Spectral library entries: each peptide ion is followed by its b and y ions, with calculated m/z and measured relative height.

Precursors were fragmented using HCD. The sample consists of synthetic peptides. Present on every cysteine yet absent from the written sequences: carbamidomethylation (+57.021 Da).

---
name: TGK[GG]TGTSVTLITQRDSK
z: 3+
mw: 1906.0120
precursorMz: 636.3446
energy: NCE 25
x: [147.113,234.145,367.693,401.214,474.243,480.777,502.262,530.785,531.301,624.351,633.331,660.331,674.875,703.386,734.379,747.363,753.910,837.444,846.432,847.463,874.979,903.489,947.479,1060.563,1061.595,1173.647]
RelativeIntensity: [7,20,2,34,5,2,9,3,7,9,5,4,3,36,18,4,100,18,3,13,12,5,4,3,7,2]
label: ["y1","y2","y6(2+)","b3","b9(2+)","y8(2+)","b4","b10(2+)","y9(2+)","y11(2+)","y5","b6","y12(2+)","y13(2+)","y6","b7","y14(2+)","b15(2+)","b8","y7","y15(2+)","y16(2+)","b9","b10","y9","b11"]

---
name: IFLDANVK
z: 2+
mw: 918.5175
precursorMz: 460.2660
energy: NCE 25
x: [246.181,261.160,360.224,403.724,431.261,546.288,659.372,806.441]
RelativeIntensity: [1,31,2,4,9,21,100,41]
label: ["y2","b2","y3","y7(2+)","y4","y5","y6","y7"]

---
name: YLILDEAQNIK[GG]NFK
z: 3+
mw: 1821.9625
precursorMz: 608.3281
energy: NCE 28
x: [147.113,277.155,294.181,390.239,408.224,439.248,503.277,538.796,603.317,618.350,650.362,660.831,717.373,747.392,763.446,765.402,773.915,818.429,830.457,877.489,946.488,1005.548,1060.531,1076.585,1205.627,1320.654]
RelativeIntensity: [18,100,18,17,35,4,5,10,10,6,70,35,58,12,21,21,74,8,12,47,6,23,6,17,5,15]
label: ["y1","b2","y2","b3","y3","y6(2+)","y7(2+)","y8(2+)","y9(2+)","b5","y4","y10(2+)","y11(2+)","b6","y5","b12(2+)","y12(2+)","b7","y13(2+)","y6","b8","y7","b9","y8","y9","y10"]

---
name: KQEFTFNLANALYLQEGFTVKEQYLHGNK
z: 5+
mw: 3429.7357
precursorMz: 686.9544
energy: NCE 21
x: [448.219,504.761,540.280,593.300,597.301,630.995,632.820,634.320,658.852,685.350,723.044,732.386,746.723,760.896,781.388,784.738,808.417,825.418,889.447,895.431,945.989,1008.515,1027.521,1084.063]
RelativeIntensity: [22,56,22,22,11,44,67,22,11,100,67,11,33,33,33,78,44,44,44,67,78,22,67,22]
label: ["b7(2+)","b8(2+)","b9(2+)","y15(3+)","b10(2+)","y16(3+)","b11(2+)","b5","y11(2+)","y17(3+)","y18(3+)","y12(2+)","y19(3+)","y13(2+)","b6","y20(3+)","y21(3+)","y14(2+)","y15(2+)","b7","y16(2+)","b8","y17(2+)","y18(2+)"]

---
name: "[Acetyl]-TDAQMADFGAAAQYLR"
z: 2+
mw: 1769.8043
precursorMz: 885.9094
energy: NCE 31
x: [175.119,259.092,288.203,330.130,451.266,458.188,579.325,589.229,650.362,660.266,721.399,775.293,792.436,849.458,996.526,1050.420,1111.553,1182.590,1313.631]
RelativeIntensity: [34,13,13,100,21,58,19,50,33,15,29,8,19,68,49,7,63,65,42]
label: ["y1","b2","y2","b3","y3","b4","y4","b5","y5","b6","y6","b7","y7","y8","y9","b10","y10","y11","y12"]

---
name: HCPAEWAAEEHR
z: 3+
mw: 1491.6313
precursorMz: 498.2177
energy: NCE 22
x: [156.593,175.119,221.114,233.597,285.635,298.097,312.178,321.154,356.672,391.158,426.677,441.220,449.712,466.187,514.233,526.716,570.263,595.229,598.278,641.300,659.767,678.294,712.337,781.309,852.346,898.417,923.383,1181.468]
RelativeIntensity: [3,7,3,2,6,30,14,35,28,34,38,21,21,11,3,2,46,71,51,100,5,28,42,37,20,7,5,2]
label: ["y2(2+)","y1","y3(2+)","b4(2+)","y4(2+)","b2","y2","y5(2+)","y6(2+)","b6(2+)","b7(2+)","y3","y7(2+)","b4","y8(2+)","b9(2+)","y4","b5","y10(2+)","y5","b11(2+)","y11(2+)","y6","b6","b7","y7","b8","b10"]

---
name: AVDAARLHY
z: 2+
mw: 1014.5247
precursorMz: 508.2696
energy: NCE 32
x: [171.113,182.081,286.140,319.140,357.177,365.703,417.733,423.217,432.224,472.751,584.315,588.325,659.362,697.399,730.399,834.458,845.426,944.495]
RelativeIntensity: [20,6,11,23,2,8,6,9,2,12,10,4,11,13,28,6,100,3]
label: ["b2","y1","b3","y2","b4","y6(2+)","b8(2+)","y7(2+)","y3","y8(2+)","b6","y4","y5","b7","y6","b8","y7","y8"]